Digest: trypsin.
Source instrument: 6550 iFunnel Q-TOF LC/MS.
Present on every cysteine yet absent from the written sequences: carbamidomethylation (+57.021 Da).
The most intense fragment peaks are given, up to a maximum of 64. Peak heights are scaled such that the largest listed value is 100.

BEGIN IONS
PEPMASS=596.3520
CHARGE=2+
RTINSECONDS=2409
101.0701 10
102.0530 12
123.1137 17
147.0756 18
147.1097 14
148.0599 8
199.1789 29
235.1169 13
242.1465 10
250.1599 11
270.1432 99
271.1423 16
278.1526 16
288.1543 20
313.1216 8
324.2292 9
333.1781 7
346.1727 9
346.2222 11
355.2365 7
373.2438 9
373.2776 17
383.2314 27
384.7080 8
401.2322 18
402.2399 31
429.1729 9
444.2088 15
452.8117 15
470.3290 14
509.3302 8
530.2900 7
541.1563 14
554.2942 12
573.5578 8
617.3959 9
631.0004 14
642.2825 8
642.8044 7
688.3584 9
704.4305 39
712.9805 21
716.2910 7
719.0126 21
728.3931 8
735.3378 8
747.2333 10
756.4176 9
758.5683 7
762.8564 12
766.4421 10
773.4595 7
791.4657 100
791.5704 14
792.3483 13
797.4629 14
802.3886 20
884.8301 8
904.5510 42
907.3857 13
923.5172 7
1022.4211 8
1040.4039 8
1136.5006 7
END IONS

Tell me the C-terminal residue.
It is lysine (K).

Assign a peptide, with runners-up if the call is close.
{"SSLISSFPLLK": 0.99}

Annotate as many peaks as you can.
147.1097: y1 +K
373.2776: y3 +LL
470.3290: y4 +P
617.3959: y5 +F
704.4305: y6 +S
791.4657: y7 +S
904.5510: y8 +I
509.3302: y9^2 +L
288.1543: b3 +SSL
401.2322: b4 +I
773.4595: y7-H2O
270.1432: b3-H2O
383.2314: b4-H2O
147.0756: a2
373.2438: a4
324.2292: internal-PLL

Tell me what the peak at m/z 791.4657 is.
You are looking at y7 at m/z 791.4657, which corresponds to the last 7 residues (SSFPLLK), charge 1+.